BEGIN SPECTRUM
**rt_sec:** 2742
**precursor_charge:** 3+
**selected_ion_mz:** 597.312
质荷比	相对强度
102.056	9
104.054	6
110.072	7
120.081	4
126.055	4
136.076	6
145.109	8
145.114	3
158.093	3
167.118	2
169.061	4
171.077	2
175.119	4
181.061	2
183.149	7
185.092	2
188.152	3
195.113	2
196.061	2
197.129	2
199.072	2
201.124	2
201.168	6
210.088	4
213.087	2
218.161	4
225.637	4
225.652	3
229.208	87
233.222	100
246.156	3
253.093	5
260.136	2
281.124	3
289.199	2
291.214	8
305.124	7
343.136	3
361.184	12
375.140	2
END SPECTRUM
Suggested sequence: (itraq4)-TDPPIIEGNMESAK(itraq4) [tentative, 60%]; something else [tentative, 40%]
Observed mass: 1788.914 Da
Ions assigned:
  102.056 immonium E
  104.054 immonium M
  145.109 intact tag
  218.161 a1
  246.156 b1
  291.214 y1
  361.184 b2

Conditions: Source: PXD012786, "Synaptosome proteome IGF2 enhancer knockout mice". The sample was taken from Mus musculus. Sample conditions: strain: 129S1 background; material: striatal synaptosomes; itraq channels: wild type and Igf2 enhancer knockout striatum pools. Enzymatic digestion was performed using trypsin. Mass spectrometer: Q Exactive.